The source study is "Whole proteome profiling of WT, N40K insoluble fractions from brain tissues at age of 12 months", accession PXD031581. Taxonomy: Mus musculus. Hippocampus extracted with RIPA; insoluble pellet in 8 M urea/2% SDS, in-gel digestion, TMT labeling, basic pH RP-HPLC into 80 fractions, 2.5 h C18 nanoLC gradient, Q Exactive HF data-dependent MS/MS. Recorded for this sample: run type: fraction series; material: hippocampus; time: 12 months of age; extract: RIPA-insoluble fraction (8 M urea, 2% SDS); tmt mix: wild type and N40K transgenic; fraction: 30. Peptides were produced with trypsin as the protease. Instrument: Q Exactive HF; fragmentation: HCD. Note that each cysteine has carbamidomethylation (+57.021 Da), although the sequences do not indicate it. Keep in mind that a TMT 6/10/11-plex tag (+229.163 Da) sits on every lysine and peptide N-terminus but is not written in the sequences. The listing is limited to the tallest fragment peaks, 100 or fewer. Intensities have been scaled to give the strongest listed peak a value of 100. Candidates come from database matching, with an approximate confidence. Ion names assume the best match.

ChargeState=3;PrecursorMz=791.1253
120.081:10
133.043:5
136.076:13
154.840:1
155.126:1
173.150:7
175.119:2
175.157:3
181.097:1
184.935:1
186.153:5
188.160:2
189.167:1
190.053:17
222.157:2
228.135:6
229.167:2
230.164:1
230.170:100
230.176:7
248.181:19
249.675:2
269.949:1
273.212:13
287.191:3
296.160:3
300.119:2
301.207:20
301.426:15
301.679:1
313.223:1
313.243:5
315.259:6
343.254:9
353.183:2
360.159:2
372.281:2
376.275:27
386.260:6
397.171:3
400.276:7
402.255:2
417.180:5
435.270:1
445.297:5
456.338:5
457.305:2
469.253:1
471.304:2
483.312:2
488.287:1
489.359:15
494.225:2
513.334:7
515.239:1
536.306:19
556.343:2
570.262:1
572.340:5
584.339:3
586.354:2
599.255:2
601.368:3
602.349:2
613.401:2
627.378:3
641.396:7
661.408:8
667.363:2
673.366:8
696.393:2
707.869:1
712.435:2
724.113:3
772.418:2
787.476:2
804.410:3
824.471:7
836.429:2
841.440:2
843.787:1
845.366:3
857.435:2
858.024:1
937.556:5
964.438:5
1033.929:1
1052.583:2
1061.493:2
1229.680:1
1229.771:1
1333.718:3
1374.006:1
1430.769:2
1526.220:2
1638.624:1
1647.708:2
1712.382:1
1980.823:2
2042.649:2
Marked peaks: y1 (376.275), y2 (489.359), y4 (661.408), y5 (824.471), y6 (937.556), y7 (1052.583), y10 (1333.718), y10^2 (667.363), y11 (1430.769), b1 (301.207), b3 (584.339), b4^2 (471.304), a1 (273.212), a3 (556.343), PSD internal (300.119), PPSD internal (397.171), PPPSD internal (494.225), PWK internal (641.396), immonium Y (136.076), intact tag (230.170)
Proposed sequence: APWKPPPSDIYGDLK
Confidence: 0.99
Modified residues: only the fixed ones
Elemental formula: C104[13C]12H178N21[15N]3O28
Explained intensity: 45%
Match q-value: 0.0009